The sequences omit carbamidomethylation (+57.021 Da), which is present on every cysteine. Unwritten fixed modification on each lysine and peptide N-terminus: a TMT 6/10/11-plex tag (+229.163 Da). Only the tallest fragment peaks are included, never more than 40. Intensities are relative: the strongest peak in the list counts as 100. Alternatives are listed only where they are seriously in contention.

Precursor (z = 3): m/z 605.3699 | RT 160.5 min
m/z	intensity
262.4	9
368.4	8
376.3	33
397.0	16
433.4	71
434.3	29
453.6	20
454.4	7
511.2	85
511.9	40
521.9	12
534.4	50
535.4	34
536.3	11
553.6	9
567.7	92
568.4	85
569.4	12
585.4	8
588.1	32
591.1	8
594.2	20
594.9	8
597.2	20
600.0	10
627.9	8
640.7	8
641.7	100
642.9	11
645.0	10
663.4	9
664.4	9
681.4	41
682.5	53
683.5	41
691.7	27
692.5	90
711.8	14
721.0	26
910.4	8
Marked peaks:
y1	376.3
y7++	511.2
y8++	567.7
b4	681.4
y3-H2O	568.4
b4-H2O	663.4
y3-H2O 13C	569.4
Best hit: NISHLISAYLPK [0.80]
Observed mass: 1813.088 Da

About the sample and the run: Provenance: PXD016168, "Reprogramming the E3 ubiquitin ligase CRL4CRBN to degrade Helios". Sampled organism(s): Homo sapiens. Cleaved with trypsin. MS2 spectra: CID, acquired on Orbitrap Fusion Lumos. Fragment tolerance: 0.5 m/z.